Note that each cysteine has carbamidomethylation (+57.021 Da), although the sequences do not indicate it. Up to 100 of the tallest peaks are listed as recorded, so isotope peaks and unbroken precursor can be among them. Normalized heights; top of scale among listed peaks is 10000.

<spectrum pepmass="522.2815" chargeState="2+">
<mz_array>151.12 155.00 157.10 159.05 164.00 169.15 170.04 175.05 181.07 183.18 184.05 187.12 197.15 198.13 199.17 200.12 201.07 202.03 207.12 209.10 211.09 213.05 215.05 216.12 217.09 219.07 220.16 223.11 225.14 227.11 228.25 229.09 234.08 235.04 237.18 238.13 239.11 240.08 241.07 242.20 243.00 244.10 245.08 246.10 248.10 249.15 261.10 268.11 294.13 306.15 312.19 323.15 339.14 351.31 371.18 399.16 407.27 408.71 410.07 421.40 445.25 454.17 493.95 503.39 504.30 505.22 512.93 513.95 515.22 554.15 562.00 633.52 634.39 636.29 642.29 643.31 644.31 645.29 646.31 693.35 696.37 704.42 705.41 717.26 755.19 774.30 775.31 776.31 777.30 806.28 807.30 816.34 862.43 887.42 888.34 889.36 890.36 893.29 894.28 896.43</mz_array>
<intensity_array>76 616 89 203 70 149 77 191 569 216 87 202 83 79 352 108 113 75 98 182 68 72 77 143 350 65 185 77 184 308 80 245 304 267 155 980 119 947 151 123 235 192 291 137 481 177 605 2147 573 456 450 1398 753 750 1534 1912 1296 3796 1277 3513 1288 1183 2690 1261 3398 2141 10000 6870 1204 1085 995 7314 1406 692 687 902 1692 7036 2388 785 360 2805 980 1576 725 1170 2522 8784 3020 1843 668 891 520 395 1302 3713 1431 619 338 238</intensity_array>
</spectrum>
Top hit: GPLMMYISK(+4)
Conf.: very high
Modifications: a SILAC label on K9 | Elemental formula: C47H74[2H]4N10O12S2 | Calculated monoisotopic mass: 1042.5493 Da | Error: -0.8 ppm | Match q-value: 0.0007 | Species: Homo sapiens | Neutral mass: 1042.548 Da | Residues whose order the peaks leave open: M5-Y6
Peak annotations:
- 512.93: precursor-H2O 2+
- 776.31: y6
- 645.29: y5
- 889.36: y7
- 777.30: y6 13C
- 493.95: y8 2+
- 646.31: y5 13C
- 268.11: b3
- 399.16: b4
- 806.28: b7
- 371.18: a4
- 890.36: y7 13C
- 323.15: y5 2+
- 445.25: y7 2+
- 238.13: y2
- 240.08: a3
- 693.35: b6
- 351.31: y3
- 807.30: b7 13C
- 893.29: b8
- 155.00: b2
- 894.28: b8 13C

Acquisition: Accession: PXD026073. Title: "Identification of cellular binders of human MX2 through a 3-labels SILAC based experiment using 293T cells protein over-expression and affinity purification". This one is from Homo sapiens. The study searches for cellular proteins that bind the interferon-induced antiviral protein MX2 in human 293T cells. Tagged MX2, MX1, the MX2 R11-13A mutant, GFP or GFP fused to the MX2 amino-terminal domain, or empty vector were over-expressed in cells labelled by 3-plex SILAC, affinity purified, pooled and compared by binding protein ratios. Digestion protease: trypsin. Tandem mass spectra were obtained on LTQ Orbitrap Velos. Fragment tolerance: 0.5 m/z.